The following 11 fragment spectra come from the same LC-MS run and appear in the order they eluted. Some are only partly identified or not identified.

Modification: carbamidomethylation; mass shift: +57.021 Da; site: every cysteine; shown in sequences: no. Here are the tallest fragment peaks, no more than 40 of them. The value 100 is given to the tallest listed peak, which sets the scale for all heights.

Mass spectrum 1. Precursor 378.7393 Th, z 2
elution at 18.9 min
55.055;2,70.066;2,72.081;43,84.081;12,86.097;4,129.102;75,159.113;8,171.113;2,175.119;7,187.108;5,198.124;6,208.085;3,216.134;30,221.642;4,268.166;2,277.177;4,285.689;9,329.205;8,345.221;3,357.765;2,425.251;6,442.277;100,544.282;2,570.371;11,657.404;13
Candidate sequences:
#1 VSKPGLR [very high]
Calculated mass: 755.4654 Da | Mass error: -1.7 ppm | Residues whose order the peaks leave open: G5-L6
Peaks accounted for: 70.066 Imm-P, 72.081 Imm-V, 84.081 Imm-K-NH3, 86.097 Imm-L/I, 159.113 a_2, 171.113 GL internal, 175.119 y_1, 187.108 b_2, 198.124 SK-H2O internal, 216.134 SK internal, 221.642 y_4(2+), 268.166 PGL internal, 277.177 y_5-NH3(2+), 285.689 y_5(2+), 329.205 y_6(2+), 345.221 y_3, 425.251 y_4-NH3, 442.277 y_4, 570.371 y_5, 657.404 y_6

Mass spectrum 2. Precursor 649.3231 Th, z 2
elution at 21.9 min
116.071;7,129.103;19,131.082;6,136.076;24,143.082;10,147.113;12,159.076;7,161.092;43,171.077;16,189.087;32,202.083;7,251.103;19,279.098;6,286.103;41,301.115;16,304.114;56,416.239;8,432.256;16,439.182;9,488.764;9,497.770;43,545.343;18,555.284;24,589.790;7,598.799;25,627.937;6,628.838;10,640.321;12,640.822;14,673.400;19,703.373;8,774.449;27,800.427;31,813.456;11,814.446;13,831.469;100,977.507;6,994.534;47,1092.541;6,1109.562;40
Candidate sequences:
#1 TSDYGTQLREK [very high]
Calculated mass: 1296.6310 Da | Mass error: +0.5 ppm | Residues whose order the peaks leave open: R9-E10
Peaks accounted for: 129.103 y_1-H2O, 131.082 GT-CO internal, 136.076 Imm-Y, 147.113 y_1, 159.076 GT internal, 161.092 a_2, 171.077 b_2-H2O, 189.087 b_2, 251.103 DY-CO internal, 279.098 DY internal, 286.103 b_3-H2O, 304.114 b_3, 416.239 y_7(2+), 432.256 y_3, 488.764 y_8-H2O(2+), 497.770 y_8(2+), 545.343 y_4, 555.284 y_9(2+), 589.790 y_10-H2O(2+), 598.799 y_10(2+), 640.321 precursor-H2O(2+), 640.822 precursor-H2O(2+) M+1, 673.400 y_5, 774.449 y_6, 813.456 y_7-H2O, 814.446 y_7-NH3, 831.469 y_7, 977.507 y_8-NH3, 994.534 y_8, 1092.541 y_9-NH3, 1109.562 y_9

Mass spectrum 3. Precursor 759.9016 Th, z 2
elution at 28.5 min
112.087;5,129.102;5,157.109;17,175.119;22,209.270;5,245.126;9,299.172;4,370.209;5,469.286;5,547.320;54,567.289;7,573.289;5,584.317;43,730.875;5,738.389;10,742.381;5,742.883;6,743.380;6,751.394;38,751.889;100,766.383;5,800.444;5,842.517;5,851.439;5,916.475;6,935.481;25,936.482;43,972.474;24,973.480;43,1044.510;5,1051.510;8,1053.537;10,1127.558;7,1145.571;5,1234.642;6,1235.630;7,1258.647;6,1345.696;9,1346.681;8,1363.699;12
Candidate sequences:
#1 RQAIDSSVDATLSR [high]
Calculated mass: 1517.7798 Da | Mass error: +5.8 ppm | Residues whose order the peaks leave open: R1-Q2, A3-I4, S6-D9, A10-S13
Peaks accounted for: 112.087 Imm-R-NH3, 157.109 y_1-H2O, 175.119 y_1, 245.126 y_2-NH3, 469.286 b_4, 547.320 y_5, 567.289 b_5-NH3, 573.289 y_11-H2O(2+), 584.317 b_5, 935.481 y_9, 972.474 b_9, 1145.571 y_11-H2O, 1234.642 y_12

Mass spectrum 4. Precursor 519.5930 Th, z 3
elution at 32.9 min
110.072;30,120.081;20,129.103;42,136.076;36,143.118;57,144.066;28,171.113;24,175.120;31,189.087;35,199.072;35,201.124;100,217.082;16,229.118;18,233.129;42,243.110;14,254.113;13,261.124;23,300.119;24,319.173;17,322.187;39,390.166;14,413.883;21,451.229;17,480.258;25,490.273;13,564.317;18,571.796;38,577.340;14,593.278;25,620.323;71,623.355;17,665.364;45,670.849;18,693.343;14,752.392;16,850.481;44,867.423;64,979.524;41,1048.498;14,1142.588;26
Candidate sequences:
#1 DTTPYEGKTLEFR [very high]
Calculated mass: 1555.7518 Da | Mass error: +3.4 ppm | Residues whose order the peaks leave open: D1-T2, G7-K8
Peaks accounted for: 120.081 Imm-F, 136.076 Imm-Y, 175.120 y_1, 189.087 a_2, 199.072 b_2-H2O, 217.082 b_2, 233.129 PY-CO internal, 261.124 PY internal, 300.119 b_3-H2O, 322.187 y_2, 390.166 PYE internal, 413.883 y_10(3+), 451.229 y_3, 564.317 y_4, 571.796 y_9(2+), 620.323 y_10(2+), 665.364 y_5, 670.849 y_11(2+), 850.481 y_7, 979.524 y_8, 1142.588 y_9

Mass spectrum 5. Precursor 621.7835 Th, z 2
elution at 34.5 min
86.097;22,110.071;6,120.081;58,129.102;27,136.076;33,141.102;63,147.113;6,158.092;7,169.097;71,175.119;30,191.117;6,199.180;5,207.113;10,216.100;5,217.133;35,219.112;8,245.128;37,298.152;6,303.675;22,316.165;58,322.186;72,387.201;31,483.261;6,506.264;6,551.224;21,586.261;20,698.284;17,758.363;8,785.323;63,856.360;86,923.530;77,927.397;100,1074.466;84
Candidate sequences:
#1 APFAASFSCER [very high]
Calculated mass: 1241.5499 Da | Mass error: +2.0 ppm | Residues whose order the peaks leave open: S6-F7, S8-E10
Peaks accounted for: 120.081 Imm-F, 141.102 a_2, 158.092 y_1-NH3, 169.097 b_2, 175.119 y_1, 191.117 FA-CO internal, 217.133 PF-CO internal, 219.112 FA internal, 245.128 PF internal, 298.152 b_3-H2O, 316.165 b_3, 387.201 b_4, 551.224 y_4, 586.261 y_10(2+), 785.323 y_6, 856.360 y_7, 927.397 y_8, 1074.466 y_9

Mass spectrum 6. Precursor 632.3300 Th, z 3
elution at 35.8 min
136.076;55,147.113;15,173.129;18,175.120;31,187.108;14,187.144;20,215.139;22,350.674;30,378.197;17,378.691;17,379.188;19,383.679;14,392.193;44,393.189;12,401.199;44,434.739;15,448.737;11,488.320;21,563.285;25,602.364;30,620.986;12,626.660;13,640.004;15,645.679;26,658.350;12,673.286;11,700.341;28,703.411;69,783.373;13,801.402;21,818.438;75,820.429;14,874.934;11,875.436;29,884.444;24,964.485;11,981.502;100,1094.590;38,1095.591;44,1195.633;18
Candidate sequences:
#1 KGYVDHTLYDTNSILR [very high]
Calculated mass: 1893.9585 Da | Mass error: +5.1 ppm | Residues whose order the peaks leave open: K1-D5, S13-L15
Peaks accounted for: 136.076 Imm-Y, 175.120 y_1, 187.144 TL-CO internal, 215.139 TL internal, 350.674 b_6(2+), 392.193 b_7-H2O(2+), 401.199 b_7(2+), 448.737 b_8-H2O(2+), 488.320 y_4, 563.285 b_5, 602.364 y_5, 700.341 b_6, 703.411 y_6, 783.373 b_7-H2O, 818.438 y_7, 874.934 y_15-H2O(2+), 875.436 y_15-NH3(2+), 981.502 y_8, 1094.590 y_9, 1095.591 y_9 M+1, 1195.633 y_10

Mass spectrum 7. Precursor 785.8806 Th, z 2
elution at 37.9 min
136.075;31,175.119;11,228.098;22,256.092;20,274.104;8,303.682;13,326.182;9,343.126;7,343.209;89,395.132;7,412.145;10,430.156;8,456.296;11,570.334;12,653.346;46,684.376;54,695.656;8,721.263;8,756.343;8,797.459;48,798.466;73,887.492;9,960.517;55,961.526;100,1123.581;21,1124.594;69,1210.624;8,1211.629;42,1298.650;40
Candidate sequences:
#1 DGTSSYYINNLPAR [very high]
Calculated mass: 1569.7423 Da | Mass error: +2.7 ppm | Residues whose order the peaks leave open: D1-T3, P12-A13
Peaks accounted for: 136.075 Imm-Y, 175.119 y_1, 256.092 b_3-H2O, 274.104 b_3, 326.182 y_3-NH3, 343.126 b_4-H2O, 343.209 y_3, 430.156 b_5-H2O, 456.296 y_4, 570.334 y_5, 684.376 y_6, 797.459 y_7, 960.517 y_8, 1123.581 y_9, 1210.624 y_10

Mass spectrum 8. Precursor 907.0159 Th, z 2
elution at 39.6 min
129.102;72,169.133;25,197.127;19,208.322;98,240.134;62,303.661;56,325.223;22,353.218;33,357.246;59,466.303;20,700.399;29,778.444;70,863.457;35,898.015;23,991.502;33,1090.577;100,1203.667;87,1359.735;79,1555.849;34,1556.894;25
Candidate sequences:
#1 EKPVGVIVQYGGQTPLK [high]
Calculated mass: 1812.0145 Da | Mass error: +1.5 ppm | Residues whose order the peaks leave open: E1-K2, P3-V4, G5-V6, G11-T14, P15-K17
Peaks accounted for: 129.102 y_1-H2O, 169.133 PV-CO internal, 197.127 PV internal, 240.134 b_2-H2O, 325.223 KPV internal, 353.218 PVGV internal, 357.246 y_3, 466.303 PVGVI internal, 700.399 y_7, 778.444 y_15(2+), 863.457 y_8, 898.015 precursor-H2O(2+), 991.502 y_9, 1090.577 y_10, 1203.667 y_11, 1359.735 y_13, 1555.849 y_15

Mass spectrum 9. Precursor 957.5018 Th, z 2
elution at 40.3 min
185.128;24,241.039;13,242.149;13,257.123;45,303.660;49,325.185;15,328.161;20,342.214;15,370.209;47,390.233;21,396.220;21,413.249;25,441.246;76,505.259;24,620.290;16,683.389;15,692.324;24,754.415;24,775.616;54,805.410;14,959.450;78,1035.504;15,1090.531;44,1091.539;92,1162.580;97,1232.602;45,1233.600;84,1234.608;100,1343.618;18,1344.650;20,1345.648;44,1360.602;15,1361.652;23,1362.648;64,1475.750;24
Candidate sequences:
#1 ALAGGALQAAGTQIADDGSVK [high]
Calculated mass: 1912.9854 Da | Mass error: +1.9 ppm | Protein: DUF1983 domain-containing protein (WJ68_12445, A0ABD4E1T1) | Position in protein: 871-891 | Residues whose order the peaks leave open: A1-L2, A3-G5, L7-Q8, G11-A15, G18-K21
Peaks accounted for: 185.128 b_2, 242.149 LAG internal, 257.123 AGGA internal, 328.161 QAAG internal, 342.214 a_5, 370.209 b_5, 390.233 y_4, 413.249 a_6, 441.246 b_6, 505.259 y_5, 620.290 y_6, 1090.531 y_11, 1232.602 y_13, 1343.618 y_14-NH3

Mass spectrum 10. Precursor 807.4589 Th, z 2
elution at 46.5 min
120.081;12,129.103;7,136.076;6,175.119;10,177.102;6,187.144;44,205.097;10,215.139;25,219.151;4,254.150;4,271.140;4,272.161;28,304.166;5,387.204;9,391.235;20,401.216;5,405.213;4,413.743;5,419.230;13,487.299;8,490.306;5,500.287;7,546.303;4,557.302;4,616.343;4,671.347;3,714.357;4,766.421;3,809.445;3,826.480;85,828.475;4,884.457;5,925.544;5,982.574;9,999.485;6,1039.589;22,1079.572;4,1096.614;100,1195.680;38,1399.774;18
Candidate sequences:
#1 TIGFVGGGVPIEQALR [very high]
Calculated mass: 1612.8937 Da | Mass error: +5.9 ppm | Residues whose order the peaks leave open: T1-I2, P10-I11, Q13-L15
Peaks accounted for: 120.081 Imm-F, 175.119 y_1, 177.102 GF-CO internal, 187.144 a_2, 205.097 GF internal, 215.139 b_2, 254.150 b_3-H2O, 271.140 VGGG internal, 272.161 b_3, 304.166 GFV internal, 391.235 a_4, 401.216 b_4-H2O, 419.230 b_4, 487.299 y_4, 500.287 b_5-H2O, 616.343 y_5, 671.347 b_8-H2O, 826.480 y_7, 925.544 y_8, 982.574 y_9, 1039.589 y_10, 1096.614 y_11, 1195.680 y_12, 1399.774 y_14

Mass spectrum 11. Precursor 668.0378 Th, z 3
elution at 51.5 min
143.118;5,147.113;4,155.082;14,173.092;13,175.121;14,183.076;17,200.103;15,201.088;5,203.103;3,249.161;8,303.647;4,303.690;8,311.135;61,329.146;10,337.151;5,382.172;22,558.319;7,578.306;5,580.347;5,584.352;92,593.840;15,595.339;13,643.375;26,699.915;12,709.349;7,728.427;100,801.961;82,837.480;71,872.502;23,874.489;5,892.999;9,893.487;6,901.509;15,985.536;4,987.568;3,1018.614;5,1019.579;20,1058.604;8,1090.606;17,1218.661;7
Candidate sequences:
#1 EAQAFGIVALFRDPALQR [low]
#2 EAQAFGIVALFRDPAIQR [low]
Peaks accounted for (best match): 173.092 a_2, 175.121 y_1, 183.076 b_2-H2O, 200.103 AQ internal, 201.088 b_2, 311.135 b_3-H2O, 329.146 b_3, 382.172 b_4-H2O, 558.319 y_9(2+), 584.352 y_5, 593.840 y_10(2+), 643.375 y_11(2+), 699.915 y_12(2+), 728.427 y_13(2+), 801.961 y_14(2+), 837.480 y_15(2+), 892.999 y_16-NH3(2+), 901.509 y_16(2+)

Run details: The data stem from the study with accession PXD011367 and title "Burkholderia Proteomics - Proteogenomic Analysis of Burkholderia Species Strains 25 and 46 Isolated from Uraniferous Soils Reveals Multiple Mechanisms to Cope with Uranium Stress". The material is from Burkholderia sp. H5.7(2011). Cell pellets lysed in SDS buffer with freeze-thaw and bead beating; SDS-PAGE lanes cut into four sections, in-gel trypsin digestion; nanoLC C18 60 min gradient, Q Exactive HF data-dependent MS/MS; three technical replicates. Recorded for this sample: strain: SRS-46; genome: SAMN08567954; material: cells; treatment: untreated (no uranium); dose: 0 µM uranium; time: 1 day; medium: 4 M medium with 0.04% yeast extract. For digestion, trypsin was used.